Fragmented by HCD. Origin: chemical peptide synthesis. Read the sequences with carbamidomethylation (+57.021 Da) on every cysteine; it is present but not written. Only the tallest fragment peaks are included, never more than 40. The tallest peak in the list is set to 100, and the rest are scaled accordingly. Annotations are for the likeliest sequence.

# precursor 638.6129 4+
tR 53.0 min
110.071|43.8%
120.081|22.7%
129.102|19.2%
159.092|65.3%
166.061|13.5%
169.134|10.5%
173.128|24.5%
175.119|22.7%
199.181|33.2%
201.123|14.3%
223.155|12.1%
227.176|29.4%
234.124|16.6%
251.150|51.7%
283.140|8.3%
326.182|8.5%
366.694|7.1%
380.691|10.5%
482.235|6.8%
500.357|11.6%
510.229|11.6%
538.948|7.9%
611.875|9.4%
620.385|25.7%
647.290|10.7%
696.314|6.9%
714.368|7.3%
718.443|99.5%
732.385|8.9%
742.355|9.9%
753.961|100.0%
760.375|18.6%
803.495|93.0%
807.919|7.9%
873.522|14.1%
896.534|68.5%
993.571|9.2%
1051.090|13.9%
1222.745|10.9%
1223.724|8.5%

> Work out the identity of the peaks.
175.119 -> y1 | 500.357 -> y4 | 873.522 -> y7 | 620.385 -> y10^2 | 718.443 -> y12^2 | 753.961 -> y13^2 | 803.495 -> y14^2 | 896.534 -> y15^2 | 993.571 -> y17^2 | 1051.090 -> y18^2 | 251.150 -> b2 | 760.375 -> b7 | 380.691 -> b7^2 | 1222.745 -> y10-NH3 | 611.875 -> y10-NH3^2 | 742.355 -> b7-H2O | 223.155 -> a2 | 732.385 -> a7 | 173.128 -> int(TV-CO) | 199.181 -> int(LL-CO) | 201.123 -> int(TV) | 227.176 -> int(LL) | 110.071 -> imm(H) | 120.081 -> imm(F) | 159.092 -> imm(W)

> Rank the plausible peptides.
LHTVDGHWVAPVPRLPFEVLLR - near certain, 99%

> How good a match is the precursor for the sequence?
Theory gives m/z 638.6129; the error is then +0.1 ppm.

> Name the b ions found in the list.
b2 and b7.

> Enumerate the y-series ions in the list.
y1, y4, y7, y10, y12, y13, y14, y15, y17 and y18.

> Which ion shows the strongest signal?
The ion y13^2 accounts for m/z 753.961: the last 13 residues (APVPRLPFEVLLR), charge 2+.